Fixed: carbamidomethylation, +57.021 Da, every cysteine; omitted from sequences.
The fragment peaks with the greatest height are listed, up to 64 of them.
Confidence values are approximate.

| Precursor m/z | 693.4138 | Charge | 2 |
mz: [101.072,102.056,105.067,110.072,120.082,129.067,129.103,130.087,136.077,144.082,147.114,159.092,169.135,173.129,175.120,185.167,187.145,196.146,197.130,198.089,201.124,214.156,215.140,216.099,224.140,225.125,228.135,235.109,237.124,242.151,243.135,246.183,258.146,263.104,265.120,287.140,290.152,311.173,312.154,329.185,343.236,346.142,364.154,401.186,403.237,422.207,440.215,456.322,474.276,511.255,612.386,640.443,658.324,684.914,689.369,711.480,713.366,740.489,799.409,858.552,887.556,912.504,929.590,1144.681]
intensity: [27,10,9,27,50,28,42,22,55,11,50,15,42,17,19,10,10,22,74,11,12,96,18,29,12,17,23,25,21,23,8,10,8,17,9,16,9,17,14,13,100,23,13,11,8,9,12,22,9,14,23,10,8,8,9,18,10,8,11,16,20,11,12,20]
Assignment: QISQAFAALLPVK - firm, 99%
Precursor error: +3.8 ppm | Bond coverage: 10 of 12 | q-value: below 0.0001 | From protein: GMP synthase [glutamine-hydrolyzing] (GUA1, Q5APF2) | Organism: Candida albicans | Order not fixed by the main ion series: Q1-I2, A8-L9
What each peak is: a1+ 101.072 | imm. F 120.082 | y1-H2O+ 129.103 | y1-NH3+ 130.087 | y1+ 147.114 | int(PV-CO) 169.135 | int(IS-CO) 173.129 | int(PV) 197.130 | int(SQ-H2O) 198.089 | int(IS) 201.124 | a2+ 214.156 | int(SQ) 216.099 | b2-H2O+ 224.140 | b2-NH3+ 225.125 | b2+ 242.151 | y2+ 246.183 | int(AFA) 290.152 | b3-H2O+ 311.173 | b3-NH3+ 312.154 | b3+ 329.185 | y3+ 343.236 | int(FAAL) 403.237 | b4-NH3+ 440.215 | y4+ 456.322 | b5-NH3+ 511.255 | y6+ 640.443 | b6-NH3+ 658.324 | y7+ 711.480 | b8-H2O+ 799.409 | y8+ 858.552 | b9-H2O+ 912.504 | y9+ 929.590 | y11+ 1144.681

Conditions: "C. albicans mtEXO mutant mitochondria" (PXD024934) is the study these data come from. The origin of the sample is Candida albicans. Sample details: material: isolated mitochondria; extract: FASP trypsin digest. The digesting enzyme was trypsin. Instrument = LTQ Orbitrap Elite; fragmentation = HCD.